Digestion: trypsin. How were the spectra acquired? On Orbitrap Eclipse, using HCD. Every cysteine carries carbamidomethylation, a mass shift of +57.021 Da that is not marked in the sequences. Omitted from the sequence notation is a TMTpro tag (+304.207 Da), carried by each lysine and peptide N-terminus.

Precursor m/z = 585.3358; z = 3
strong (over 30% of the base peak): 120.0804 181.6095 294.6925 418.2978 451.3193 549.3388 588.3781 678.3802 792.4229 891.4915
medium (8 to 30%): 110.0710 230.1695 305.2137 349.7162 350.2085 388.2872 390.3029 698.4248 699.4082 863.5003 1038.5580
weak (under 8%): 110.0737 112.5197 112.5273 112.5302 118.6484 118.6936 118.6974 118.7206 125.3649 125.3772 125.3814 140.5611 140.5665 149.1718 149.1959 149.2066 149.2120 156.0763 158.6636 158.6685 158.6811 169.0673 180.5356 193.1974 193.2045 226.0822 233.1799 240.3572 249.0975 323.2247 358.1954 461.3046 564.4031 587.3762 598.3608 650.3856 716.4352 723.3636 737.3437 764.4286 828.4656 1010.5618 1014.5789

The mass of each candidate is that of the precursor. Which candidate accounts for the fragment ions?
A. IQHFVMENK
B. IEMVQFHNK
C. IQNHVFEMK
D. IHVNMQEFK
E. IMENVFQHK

Select E (IMENVFQHK). Matches (b and y ions) = 2 for A, 3 for B, 2 for C, 2 for D and 11 for E.

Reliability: 99%
Ion assignments: imm(H) at 110.0710, imm(F) at 120.0804, y2^2+ at 294.6925, cleaved tag at 305.2137, y3-NH3^2+ at 350.2085, a1 at 390.3029, b1 at 418.2978, y1 at 451.3193, b2 at 549.3388, y2 at 588.3781, a3 at 650.3856, b3 at 678.3802, y3-H2O at 698.4248, y3-NH3 at 699.4082, y3 at 716.4352, a4 at 764.4286, b4 at 792.4229, y4 at 863.5003, b5 at 891.4915, a6 at 1010.5618, b6 at 1038.5580